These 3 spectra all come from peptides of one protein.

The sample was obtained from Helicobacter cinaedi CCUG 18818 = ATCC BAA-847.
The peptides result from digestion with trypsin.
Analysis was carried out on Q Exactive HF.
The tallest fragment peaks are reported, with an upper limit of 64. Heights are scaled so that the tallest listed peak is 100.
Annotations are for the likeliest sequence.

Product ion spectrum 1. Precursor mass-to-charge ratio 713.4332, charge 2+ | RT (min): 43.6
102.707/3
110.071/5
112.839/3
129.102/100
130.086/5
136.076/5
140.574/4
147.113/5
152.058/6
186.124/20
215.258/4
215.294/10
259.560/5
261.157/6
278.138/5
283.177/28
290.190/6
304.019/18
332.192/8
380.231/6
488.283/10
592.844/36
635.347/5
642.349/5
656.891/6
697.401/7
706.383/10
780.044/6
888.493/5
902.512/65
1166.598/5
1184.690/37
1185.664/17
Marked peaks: 129.102 (y1-18), 902.512 (y9), 1184.690 (y12), 592.844 (y12(2+)), 283.177 (KPG internal), 186.124 (GK internal), 488.283 (y5), 706.383 (y7), 332.192 (y3), 656.891 (y13(2+)), 380.231 (PGKP internal), 261.157 (y2), 635.347 (y6), 130.086 (y1-17), 147.113 (y1)
Assignment: LKPGKPVAFGVANK, near certain

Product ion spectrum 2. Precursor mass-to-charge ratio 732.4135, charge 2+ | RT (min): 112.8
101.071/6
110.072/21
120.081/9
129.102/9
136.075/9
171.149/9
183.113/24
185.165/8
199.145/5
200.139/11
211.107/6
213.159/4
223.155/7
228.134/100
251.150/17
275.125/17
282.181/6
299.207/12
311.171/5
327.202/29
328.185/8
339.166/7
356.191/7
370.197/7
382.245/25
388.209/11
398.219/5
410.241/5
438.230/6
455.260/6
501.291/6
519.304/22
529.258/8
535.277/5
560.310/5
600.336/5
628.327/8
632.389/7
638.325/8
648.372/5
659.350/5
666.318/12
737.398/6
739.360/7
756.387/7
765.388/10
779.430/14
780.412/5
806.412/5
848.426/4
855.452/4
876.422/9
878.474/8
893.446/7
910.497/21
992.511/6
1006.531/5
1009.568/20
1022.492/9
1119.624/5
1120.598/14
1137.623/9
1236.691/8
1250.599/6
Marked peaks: 228.134 (b3), 327.202 (b4), 382.245 (y3), 519.304 (y4), 910.497 (y7), 110.072 (immonium H), 1009.568 (y8), 251.150 (LH internal), 275.125 (HH internal), 1120.598 (y9-17), 299.207 (a4), 200.139 (a3), 388.209 (LHH internal), 120.081 (immonium F), 1137.623 (y9), 171.149 (VV-28 internal), 529.258 (MFLH internal), 1236.691 (y10), 223.155 (LH-28 internal), 632.389 (y5), 455.260 (b5), 438.230 (b5-17), 101.071 (a2), 501.291 (y4-18), 398.219 (FLH internal), 199.145 (VV internal), 535.277 (FLHH internal)
Assignment: GAVVQVMFLHHLI, near certain

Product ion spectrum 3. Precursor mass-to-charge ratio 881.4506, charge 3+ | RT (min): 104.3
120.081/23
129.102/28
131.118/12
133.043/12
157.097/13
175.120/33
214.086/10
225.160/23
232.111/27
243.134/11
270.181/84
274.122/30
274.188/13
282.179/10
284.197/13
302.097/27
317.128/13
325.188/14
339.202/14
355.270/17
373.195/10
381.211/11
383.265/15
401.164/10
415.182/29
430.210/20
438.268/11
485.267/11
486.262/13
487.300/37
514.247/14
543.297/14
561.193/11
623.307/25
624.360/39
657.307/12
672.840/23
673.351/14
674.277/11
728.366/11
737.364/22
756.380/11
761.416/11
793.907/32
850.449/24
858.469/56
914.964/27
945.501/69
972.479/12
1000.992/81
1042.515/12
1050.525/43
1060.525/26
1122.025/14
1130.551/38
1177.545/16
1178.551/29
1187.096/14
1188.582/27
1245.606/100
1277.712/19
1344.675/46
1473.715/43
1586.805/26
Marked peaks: 1245.606 (y11), 270.181 (b3), 1000.992 (y18(2+)), 945.501 (y8), 858.469 (y7), 1344.675 (y12), 1473.715 (y13), 1050.525 (y19(2+)), 624.360 (y5), 1130.551 (y20(2+)), 487.300 (y4), 175.120 (y1), 793.907 (y14(2+)), 274.122 (LC(cam) internal), 415.182 (GDEI internal), 129.102 (a2), 302.097 (GDE internal), 1188.582 (y10), 914.964 (y16(2+)), 1060.525 (y9), 1586.805 (y14), 623.307 (y11(2+)), 850.449 (y15(2+)), 672.840 (y12(2+)), 737.364 (y13(2+)), 430.210 (LC(cam)VG internal), 355.270 (a4), 383.265 (b4), 1187.096 (y21(2+)), 543.297 (b5), 1122.025 (y20-17(2+)), 317.128 (C(cam)VG internal), 274.188 (y2), 157.097 (b2), 284.197 (GIL internal), 972.479 (y17(2+)), 1042.515 (y9-18), 133.043 (immonium C(cam)), 761.416 (y6), 728.366 (y13-18(2+)), 243.134 (EI internal), 381.211 (y6(2+)), 401.164 (VGDE internal)
Assignment: VGILC(cam)VGDEIIEVGQDSPHHNVVR, near certain

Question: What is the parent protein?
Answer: Molybdopterin molybdenumtransferase (moeA_1, A0AAI8QH33).

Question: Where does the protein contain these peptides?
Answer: VGILCVGDEIIEVGQDSPHHNVVR (185-208), LKPGKPVAFGVANK (284-297), GAVVQVMFLHHLI (405-417).

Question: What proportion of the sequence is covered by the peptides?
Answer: The peptides include 51 of the 417 residues of the protein (12%).